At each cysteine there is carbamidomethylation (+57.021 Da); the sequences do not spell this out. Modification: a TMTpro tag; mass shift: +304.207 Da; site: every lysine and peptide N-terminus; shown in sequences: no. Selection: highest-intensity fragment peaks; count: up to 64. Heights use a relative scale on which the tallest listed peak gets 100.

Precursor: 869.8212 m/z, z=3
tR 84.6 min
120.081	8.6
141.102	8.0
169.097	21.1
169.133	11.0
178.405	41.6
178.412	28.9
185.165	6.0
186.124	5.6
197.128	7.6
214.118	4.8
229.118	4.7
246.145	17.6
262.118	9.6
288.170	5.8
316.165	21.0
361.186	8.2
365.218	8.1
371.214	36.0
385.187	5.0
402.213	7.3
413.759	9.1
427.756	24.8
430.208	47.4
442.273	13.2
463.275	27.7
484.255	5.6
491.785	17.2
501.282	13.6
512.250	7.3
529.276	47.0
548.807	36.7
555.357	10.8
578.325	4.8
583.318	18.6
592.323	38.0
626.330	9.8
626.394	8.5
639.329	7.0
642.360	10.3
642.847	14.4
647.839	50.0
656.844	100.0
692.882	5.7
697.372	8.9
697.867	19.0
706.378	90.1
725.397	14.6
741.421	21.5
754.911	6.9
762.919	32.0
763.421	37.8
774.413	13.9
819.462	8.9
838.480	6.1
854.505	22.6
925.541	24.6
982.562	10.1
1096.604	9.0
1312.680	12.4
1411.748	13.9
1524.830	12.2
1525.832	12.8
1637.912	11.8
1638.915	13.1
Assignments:
| m/z | ion |
|---|---|
| 656.844 | b10^2+ |
| 706.378 | b11^2+ |
| 647.839 | b10-H2O^2+ |
| 430.208 | int(PAFN) |
| 529.276 | int(PAFNV) |
| 592.323 | b9^2+ |
| 763.421 | b12^2+ iso1 |
| 548.807 | b8^2+ |
| 371.214 | b4^2+ |
| 762.919 | b12^2+ |
| 463.275 | b6^2+ |
| 427.756 | b5^2+ |
| 925.541 | b6 |
| 854.505 | b5 |
| 741.421 | b4 |
| 169.097 | int(PA) |
| 316.165 | int(PAF) |
| 697.867 | b11-NH3^2+ |
| 583.318 | b9-H2O^2+ |
| 246.145 | y2 |
| 491.785 | b7^2+ |
| 774.413 | y7 |
| 1411.748 | b11 |
| 442.273 | b1 |
| 1638.915 | b13 iso1 |
| 1525.832 | b12 iso1 |
| 1312.680 | b10 |
| 1524.830 | b12 |
| 1637.912 | b13 |
| 169.133 | int(PV-CO) |
| 555.357 | b2 |
| 642.360 | int(PAFNVI) |
| 982.562 | b7 |
| 626.330 | int(PVPAFN) |
| 262.118 | int(FN) |
| 1096.604 | b8 |
| 819.462 | b13^2+ |
| 697.372 | b11-H2O^2+ |
| 120.081 | F immonium |
| 626.394 | b3 |
| 361.186 | int(FNV) |
| 365.218 | int(PVPA) |
| 141.102 | int(PA-CO) |
| 197.128 | int(PV) |
| 186.124 | int(NV-CO) |
| 214.118 | int(NV) |
| 229.118 | y2-NH3 |
Match: HIADLAGNSEVILPVPAFNVIN
Match probability: 99%
Not ruled out: n/a
Mods: only the fixed ones; Precursor error: +1.0 ppm; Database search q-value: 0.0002; From protein: Alpha-enolase (ENO1, P06733); Position in protein: 133-154; Organism: Homo sapiens; Order not shown by the fragments: P14-V15, P16-V20, I21-N22

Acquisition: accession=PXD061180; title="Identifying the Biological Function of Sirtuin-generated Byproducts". Taxonomy: Homo sapiens. Sample details: strain: HCT116; material: cell lysate; extract: soluble fraction after 48-58 °C heat gradient; multiplexed treatments: water control, O-acetyl-ADP-ribose, ADP-ribose, nicotinamide, NAD, AMP (1 mM each). The sample was digested using trypsin. Data were collected with HCD fragmentation on Orbitrap Fusion Lumos.